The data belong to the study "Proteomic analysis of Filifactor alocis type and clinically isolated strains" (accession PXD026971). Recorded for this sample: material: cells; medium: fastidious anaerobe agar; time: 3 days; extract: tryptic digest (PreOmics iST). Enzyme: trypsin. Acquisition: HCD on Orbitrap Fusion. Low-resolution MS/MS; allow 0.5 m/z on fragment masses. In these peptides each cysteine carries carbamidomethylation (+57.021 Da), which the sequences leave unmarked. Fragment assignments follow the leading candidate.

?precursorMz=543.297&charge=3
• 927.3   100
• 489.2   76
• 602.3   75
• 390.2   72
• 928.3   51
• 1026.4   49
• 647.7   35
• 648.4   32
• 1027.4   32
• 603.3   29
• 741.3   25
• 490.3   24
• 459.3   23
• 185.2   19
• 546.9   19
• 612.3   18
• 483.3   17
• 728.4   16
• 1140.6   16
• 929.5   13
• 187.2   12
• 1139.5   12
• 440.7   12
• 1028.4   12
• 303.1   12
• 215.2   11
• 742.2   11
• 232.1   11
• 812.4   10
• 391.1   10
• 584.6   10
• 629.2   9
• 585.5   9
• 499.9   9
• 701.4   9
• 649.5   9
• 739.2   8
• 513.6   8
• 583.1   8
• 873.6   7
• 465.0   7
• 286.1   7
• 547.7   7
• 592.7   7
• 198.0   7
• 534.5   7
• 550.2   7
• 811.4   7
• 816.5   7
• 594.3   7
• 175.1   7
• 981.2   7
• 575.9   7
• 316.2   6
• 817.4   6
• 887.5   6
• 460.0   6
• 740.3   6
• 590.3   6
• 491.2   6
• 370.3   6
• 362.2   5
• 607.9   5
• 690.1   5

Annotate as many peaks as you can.
175.1 = y1, 215.2 = y2-NH3, 232.1 = y2, 286.1 = y3-NH3, 303.1 = y3, 370.3 = b3, 390.2 = y4, 391.1 = y4 isotope, 483.3 = b4, 489.2 = y5, 490.3 = y5 isotope, 499.9 = y10-H2O++, 513.6 = b9++, 594.3 = b5-H2O, 602.3 = y6, 603.3 = y6 isotope, 612.3 = b5, 701.4 = y7, 741.3 = b6, 742.2 = b6 isotope, 812.4 = b7, 816.5 = y8, 887.5 = y9, 927.3 = b8, 928.3 = b8 isotope, 1026.4 = b9, 1027.4 = b9 isotope, 1139.5 = b10

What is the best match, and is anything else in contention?
#1 RVNIEEADVLVSAGR 0.99

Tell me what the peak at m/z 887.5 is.
The peak at m/z 887.5 is y9: the last 9 residues (ADVLVSAGR), charge 1+.

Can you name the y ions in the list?
y1, y2, y3, y4, y5, y6, y7, y8 and y9.

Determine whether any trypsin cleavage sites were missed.
1, C-terminal to R1.

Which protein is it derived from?
Electron transfer flavoprotein FAD-binding domain protein (etfA, D6GPW9), residues 198 to 212.